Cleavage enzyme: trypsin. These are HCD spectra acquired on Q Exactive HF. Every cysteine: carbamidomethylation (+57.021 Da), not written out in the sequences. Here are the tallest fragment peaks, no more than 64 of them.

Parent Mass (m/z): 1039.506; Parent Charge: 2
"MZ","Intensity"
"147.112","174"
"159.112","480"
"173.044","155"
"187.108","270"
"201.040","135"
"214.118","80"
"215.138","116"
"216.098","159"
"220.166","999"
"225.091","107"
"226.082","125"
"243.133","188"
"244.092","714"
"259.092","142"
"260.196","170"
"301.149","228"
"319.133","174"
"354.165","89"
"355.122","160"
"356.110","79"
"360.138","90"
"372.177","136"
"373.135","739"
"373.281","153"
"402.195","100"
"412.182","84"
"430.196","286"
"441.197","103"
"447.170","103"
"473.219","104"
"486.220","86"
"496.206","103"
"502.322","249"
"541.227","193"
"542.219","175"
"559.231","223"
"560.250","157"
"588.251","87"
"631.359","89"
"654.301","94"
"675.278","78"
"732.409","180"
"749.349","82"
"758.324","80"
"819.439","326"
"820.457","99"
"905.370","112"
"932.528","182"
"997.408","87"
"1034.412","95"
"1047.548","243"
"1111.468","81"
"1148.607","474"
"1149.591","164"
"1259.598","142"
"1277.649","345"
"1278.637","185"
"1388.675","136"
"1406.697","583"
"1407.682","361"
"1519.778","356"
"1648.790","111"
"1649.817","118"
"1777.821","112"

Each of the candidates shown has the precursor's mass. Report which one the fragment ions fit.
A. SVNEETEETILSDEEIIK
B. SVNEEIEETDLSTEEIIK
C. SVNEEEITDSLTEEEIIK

B; SVNEEIEETDLSTEEIIK.

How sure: near certain, 99%
Matched peaks:
147.11  y1
159.11  a2
187.11  b2
214.12  internal VN
215.14  internal EI-CO
216.10  internal NE-CO
226.08  internal NE-H2O
243.13  internal EI
244.09  internal NE
259.09  internal EE
260.20  y2
301.15  b3
354.17  internal EEI-H2O
355.12  internal NEE-H2O
360.14  internal EET
372.18  internal EEI
373.14  internal NEE
373.28  y3
402.20  a4
412.18  b4-H2O
430.20  b4
447.17  internal STEE
486.22  internal NEEI
502.32  y4
541.23  b5-H2O
542.22  b5-NH3
559.23  b5
631.36  y5
654.30  b6-H2O
732.41  y6
819.44  y7
932.53  y8
1047.55  y9
1148.61  y10
1277.65  y11
1388.68  y12-H2O
1406.70  y12
1519.78  y13
1648.79  y14